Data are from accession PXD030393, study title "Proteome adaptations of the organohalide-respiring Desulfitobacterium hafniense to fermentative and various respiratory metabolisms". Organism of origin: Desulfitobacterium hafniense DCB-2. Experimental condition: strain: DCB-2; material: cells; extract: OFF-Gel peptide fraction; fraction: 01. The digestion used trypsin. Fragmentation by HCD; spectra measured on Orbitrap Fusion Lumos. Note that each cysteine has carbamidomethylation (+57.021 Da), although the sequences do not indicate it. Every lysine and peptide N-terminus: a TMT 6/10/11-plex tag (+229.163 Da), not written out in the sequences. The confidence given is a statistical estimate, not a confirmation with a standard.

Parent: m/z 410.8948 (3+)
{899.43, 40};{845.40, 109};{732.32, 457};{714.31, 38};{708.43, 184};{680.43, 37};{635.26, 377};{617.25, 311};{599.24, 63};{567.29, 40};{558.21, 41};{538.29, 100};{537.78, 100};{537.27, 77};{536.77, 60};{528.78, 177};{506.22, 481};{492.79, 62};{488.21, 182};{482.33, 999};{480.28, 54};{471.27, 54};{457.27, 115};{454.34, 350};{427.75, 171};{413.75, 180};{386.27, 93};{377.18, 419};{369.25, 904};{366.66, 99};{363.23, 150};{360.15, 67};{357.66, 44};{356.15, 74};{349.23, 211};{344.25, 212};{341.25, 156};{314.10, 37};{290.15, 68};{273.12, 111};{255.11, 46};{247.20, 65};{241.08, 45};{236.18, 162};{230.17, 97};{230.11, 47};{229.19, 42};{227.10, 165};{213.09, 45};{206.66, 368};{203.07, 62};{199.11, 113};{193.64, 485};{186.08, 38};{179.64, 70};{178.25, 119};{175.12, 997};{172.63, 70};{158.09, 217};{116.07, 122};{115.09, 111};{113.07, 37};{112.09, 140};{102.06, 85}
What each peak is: 175.12 is y1, 290.15 is y2, 377.18 is y3, 506.22 is y4, 635.26 is y5, 732.32 is y6, 366.66 is y6²⁺, 845.40 is y7, 386.27 is b1, 193.64 is b1²⁺, 363.23 is b4²⁺, 427.75 is b5²⁺, 471.27 is b6²⁺, 528.78 is b7²⁺, 158.09 is y1-NH3, 273.12 is y2-NH3, 360.15 is y3-NH3, 488.21 is y4-H2O, 617.25 is y5-H2O, 714.31 is y6-H2O, 357.66 is y6-H2O²⁺, 482.33 is b2-NH3, 708.43 is b4-NH3, 199.11 is internal-PE-CO, 203.07 is internal-SD, 227.10 is internal-PE, 356.15 is internal-PEE, 558.21 is internal-PEESD, 102.06 is imm(E), 112.09 is imm(R-NH3), 230.17 is cleaved tag
Proposed peptide: RLPEESDR 99%
Modifications: only the fixed ones
Error: +4.8 ppm
Explained intensity: 63%
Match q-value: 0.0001
Protein: ATPase (Dhaf_4874, B8G0D2)
Location: 348-355
Species: Desulfitobacterium hafniense
Precursor neutral mass: 1229.663 Da